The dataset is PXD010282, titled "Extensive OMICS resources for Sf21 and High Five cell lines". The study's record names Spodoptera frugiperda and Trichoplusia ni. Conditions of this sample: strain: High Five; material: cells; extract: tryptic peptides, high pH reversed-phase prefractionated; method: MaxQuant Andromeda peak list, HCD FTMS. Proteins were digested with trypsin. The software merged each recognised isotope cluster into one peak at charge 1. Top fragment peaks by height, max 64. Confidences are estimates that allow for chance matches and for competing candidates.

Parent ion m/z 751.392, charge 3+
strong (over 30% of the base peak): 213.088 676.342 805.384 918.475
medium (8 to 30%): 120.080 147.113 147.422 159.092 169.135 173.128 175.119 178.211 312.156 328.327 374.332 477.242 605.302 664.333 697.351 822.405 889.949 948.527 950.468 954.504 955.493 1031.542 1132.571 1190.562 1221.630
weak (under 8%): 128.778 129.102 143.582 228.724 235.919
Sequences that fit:
* INEHSLQQLSALIEAQQSSR: probable, 90%
Mods: none
Formula: C94H158N30O34
Calculated monoisotopic mass: 2251.1557 Da
Explained intensity: 56%
Backbone bonds with an ion: 9 of 19
Protein's organism: Trichoplusia ni
Precursor neutral mass: 2251.154 Da
Explained peaks:
  918.48 y8
  805.38 y7
  676.34 y6
  1221.63 b11
  1132.57 b10-H2O
  950.47 b8
  822.41 b7
  1031.54 y9
  605.30 y5
  477.24 y4
  175.12 y1